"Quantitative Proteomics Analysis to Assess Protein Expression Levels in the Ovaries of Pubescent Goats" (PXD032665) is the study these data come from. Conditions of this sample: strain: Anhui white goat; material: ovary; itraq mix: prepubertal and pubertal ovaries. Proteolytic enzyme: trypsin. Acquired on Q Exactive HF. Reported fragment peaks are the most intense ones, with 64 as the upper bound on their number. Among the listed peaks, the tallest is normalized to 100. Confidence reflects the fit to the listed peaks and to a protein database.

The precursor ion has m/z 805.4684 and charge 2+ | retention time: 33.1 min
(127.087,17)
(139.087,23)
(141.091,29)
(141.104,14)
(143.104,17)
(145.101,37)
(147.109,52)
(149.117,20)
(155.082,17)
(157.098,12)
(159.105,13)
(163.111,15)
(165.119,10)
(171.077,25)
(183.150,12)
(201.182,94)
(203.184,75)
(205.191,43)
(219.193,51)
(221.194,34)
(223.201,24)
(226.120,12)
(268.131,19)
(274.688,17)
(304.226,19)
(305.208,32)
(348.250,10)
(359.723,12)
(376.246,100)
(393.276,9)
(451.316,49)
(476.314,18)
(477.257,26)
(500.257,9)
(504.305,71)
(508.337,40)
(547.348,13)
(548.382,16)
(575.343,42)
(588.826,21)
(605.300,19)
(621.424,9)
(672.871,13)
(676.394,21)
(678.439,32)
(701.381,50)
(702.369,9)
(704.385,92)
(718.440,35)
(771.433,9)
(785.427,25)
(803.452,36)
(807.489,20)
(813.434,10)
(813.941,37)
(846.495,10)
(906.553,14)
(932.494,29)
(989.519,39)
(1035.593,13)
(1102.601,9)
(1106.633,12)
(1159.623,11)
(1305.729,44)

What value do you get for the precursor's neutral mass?
1608.922 Da, from (m/z − 1.00728) × 2.

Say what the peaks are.
y1 451.316
y2 508.337
y3 621.424
y4 678.439
y5 807.489
y6 906.553
y7 1035.593
y8 1106.633
b1 376.246
b2 504.305
b3 575.343
b4 704.385
b5 803.452
b6 932.494
b7 989.519
b8 1102.601
b9 1159.623
a1 348.250
a2 476.314
a3 547.348
a4 676.394

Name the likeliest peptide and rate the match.
[iTRAQ8plex]-AQAEVEGLGK[iTRAQ8plex]
Estimated confidence: secure
Could also be: none found